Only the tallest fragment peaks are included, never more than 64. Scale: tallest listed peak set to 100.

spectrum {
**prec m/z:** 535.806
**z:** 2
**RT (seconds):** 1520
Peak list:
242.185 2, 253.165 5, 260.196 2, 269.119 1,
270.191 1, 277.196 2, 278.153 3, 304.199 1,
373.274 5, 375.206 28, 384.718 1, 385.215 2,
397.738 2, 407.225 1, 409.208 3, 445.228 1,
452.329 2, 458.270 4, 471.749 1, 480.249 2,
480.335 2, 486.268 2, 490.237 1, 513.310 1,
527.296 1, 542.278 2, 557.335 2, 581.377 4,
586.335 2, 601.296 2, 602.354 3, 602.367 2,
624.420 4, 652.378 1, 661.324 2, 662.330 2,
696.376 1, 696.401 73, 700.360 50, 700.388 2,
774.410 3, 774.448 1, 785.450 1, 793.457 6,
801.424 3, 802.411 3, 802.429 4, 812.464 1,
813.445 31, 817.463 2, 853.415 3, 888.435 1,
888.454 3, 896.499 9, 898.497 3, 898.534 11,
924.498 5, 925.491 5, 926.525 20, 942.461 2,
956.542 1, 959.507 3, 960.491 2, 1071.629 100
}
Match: LRPLTDPMK - 0.99
Share of listed intensity explained: 31%
Bond coverage: 6 of 8
Protein: Ribosomal RNA large subunit methyltransferase J (rlmJ, A0A0H3C6L3)
Position in protein: 223-231
Order not shown by the fragments: L1-R2, P3-L4
Ion assignments:
696.401: b6
375.206: y3
896.499: a8
793.457: b7
253.165: b2-NH3
924.498: b8
581.377: b5
801.424: y7
278.153: y2
480.335: b4
270.191: b2
490.237: y4
527.296: parent-NH3++

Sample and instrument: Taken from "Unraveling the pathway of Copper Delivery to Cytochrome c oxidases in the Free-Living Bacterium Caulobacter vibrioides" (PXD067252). Organism: Caulobacter vibrioides NA1000. Recorded for this sample: strain: NA1000; material: whole cells. The sample was digested using trypsin. Mass spectrometer used: timsTOF Pro.